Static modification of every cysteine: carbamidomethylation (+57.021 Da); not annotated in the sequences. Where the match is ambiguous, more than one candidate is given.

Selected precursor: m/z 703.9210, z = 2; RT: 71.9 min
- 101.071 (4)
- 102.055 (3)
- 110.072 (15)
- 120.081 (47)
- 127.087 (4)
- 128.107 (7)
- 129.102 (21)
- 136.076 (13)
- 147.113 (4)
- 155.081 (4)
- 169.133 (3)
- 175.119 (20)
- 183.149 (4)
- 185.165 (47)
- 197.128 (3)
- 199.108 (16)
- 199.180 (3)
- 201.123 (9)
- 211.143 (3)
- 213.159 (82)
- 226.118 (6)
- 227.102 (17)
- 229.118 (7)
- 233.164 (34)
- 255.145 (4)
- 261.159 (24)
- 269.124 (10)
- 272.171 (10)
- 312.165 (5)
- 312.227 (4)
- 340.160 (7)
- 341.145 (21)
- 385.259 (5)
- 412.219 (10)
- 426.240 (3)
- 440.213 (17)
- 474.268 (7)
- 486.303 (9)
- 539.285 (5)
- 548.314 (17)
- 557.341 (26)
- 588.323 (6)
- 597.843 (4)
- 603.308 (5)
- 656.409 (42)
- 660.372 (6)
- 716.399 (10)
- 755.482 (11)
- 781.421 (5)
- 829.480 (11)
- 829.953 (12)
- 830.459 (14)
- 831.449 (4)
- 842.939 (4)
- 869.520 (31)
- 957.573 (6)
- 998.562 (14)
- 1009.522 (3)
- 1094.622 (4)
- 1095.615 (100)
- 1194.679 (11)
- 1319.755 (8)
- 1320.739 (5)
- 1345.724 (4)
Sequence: LVVPENVVATLPR
P(correct): 99%
Monoisotopic mass: 1405.8293 Da
Error: -1.3 ppm
Cleavages seen: 11 of 12
Residues whose order the peaks leave open: L1-V2
Fragment annotation: 102.055 (immonium E), 169.133 (int(VP-28)), 175.119 (y1), 183.149 (int(LP-28)), 185.165 (a2), 197.128 (int(VP)), 199.108 (int(PE-28)), 211.143 (int(LP)), 213.159 (b2), 227.102 (int(PE)), 255.145 (y2-17), 272.171 (y2), 312.227 (b3), 341.145 (int(PEN)), 385.259 (y3), 440.213 (int(VPEN)), 486.303 (y4), 539.285 (int(PENVV)), 548.314 (y10^2), 557.341 (y5), 597.843 (y11^2), 656.409 (y6), 755.482 (y7), 869.520 (y8), 998.562 (y9), 1095.615 (y10), 1194.679 (y11)

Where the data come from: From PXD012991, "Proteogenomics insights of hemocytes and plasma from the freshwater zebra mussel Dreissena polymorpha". Sample species: Dreissena polymorpha. The sample was digested using trypsin. Spectra from Q Exactive.